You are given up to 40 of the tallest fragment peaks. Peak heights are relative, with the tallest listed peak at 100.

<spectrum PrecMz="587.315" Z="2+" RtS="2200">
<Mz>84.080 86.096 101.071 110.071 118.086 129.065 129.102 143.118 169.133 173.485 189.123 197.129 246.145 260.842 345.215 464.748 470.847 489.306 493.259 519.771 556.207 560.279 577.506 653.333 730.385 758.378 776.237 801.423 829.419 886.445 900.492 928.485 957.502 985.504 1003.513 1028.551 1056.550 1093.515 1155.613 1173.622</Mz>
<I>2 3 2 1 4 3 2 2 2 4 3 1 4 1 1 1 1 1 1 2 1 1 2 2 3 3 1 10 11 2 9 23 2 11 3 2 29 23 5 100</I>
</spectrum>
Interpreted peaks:
  118.086 y1 +V
  189.123 y2 +A
  246.145 y3 +G
  345.215 y4 +V
  1003.513 y10
  758.378 b7
  829.419 b8 +A
  928.485 b9 +V
  464.748 b9++
  985.504 b10 +G
  493.259 b10++
  1056.550 b11 +A
  519.771 b11-H2O++
  143.118 a2
  730.385 a7
  801.423 a8
  900.492 a9
  1028.551 a11
  1173.622 p
  86.096 Imm-L/I
  101.071 Imm-Q
Top hit: GLSERSQAVGAV
Chance of being right: 99%
Next best: none in contention
Elemental formula: C48H84N16O18
Matched intensity: 80%
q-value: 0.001

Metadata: Organism(s): Homo sapiens. Protease digestion: not performed. Spectrometer: Orbitrap Fusion.